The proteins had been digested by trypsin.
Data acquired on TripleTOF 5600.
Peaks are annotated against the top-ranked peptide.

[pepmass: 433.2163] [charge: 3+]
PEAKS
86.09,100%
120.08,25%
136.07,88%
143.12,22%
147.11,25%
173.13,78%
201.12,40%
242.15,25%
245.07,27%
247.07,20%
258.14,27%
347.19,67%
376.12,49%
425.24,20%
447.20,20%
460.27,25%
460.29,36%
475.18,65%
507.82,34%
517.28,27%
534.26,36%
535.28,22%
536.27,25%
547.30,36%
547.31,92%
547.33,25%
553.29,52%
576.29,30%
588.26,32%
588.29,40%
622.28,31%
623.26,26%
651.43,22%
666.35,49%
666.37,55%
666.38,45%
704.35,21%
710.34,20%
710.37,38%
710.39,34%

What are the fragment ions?
147.11 -> y1 +K, 347.19 -> y3 +AE, 460.27 -> y4 +I, 547.31 -> y5 +S, 710.37 -> y6 +Y, 247.07 -> b2 +MD, 376.12 -> b3 +E, 475.18 -> b4 +V, 588.26 -> b5 +L, 258.14 -> y2-H2O, 517.28 -> y9-H2O 2+, 86.09 -> L/I immonium

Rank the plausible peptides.
MDEVLYSIAEK, almost certain, 99%

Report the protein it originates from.
Thioredoxin-like protein 4A (TXNL4A, P83876), residues 41 to 51.